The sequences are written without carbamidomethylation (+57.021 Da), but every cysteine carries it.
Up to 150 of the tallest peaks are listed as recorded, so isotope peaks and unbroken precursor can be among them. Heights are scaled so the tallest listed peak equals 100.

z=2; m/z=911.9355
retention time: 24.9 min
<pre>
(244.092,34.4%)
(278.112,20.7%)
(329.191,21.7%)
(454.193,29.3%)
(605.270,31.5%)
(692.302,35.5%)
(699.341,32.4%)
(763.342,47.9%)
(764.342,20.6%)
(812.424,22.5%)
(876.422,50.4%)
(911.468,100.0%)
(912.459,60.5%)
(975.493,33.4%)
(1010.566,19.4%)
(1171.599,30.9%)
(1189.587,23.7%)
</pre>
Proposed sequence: AGDLNYDVVIASPDAM[Oxidation]R - 90%
PTMs: oxidation on M16
Mass error: -0.1 ppm
Matched intensity: 69%
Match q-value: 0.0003
Measured neutral mass: 1821.856 Da
Order taken from the database: A1-D3, L4-Y6, D7-V8, P13-R17
Peak annotations: 244.092 b3, 278.112 int NY, 329.191 y3-CH4SO, 454.193 b5-NH3, 605.270 y5, 692.302 y6, 699.341 y7-CH4SO, 763.342 y7, 764.342 y7 isotope, 812.424 y8-CH4SO, 876.422 y8, 975.493 y9, 1010.566 y10-CH4SO, 1189.587 y11

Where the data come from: Metaproteomic analysis of biological traces recovered from historical garments to identify proteins from humans, microbes and other organisms. Thirteen textile samples were analysed. Digested with trypsin. The mass spectrometer used for acquisition was Orbitrap Astral.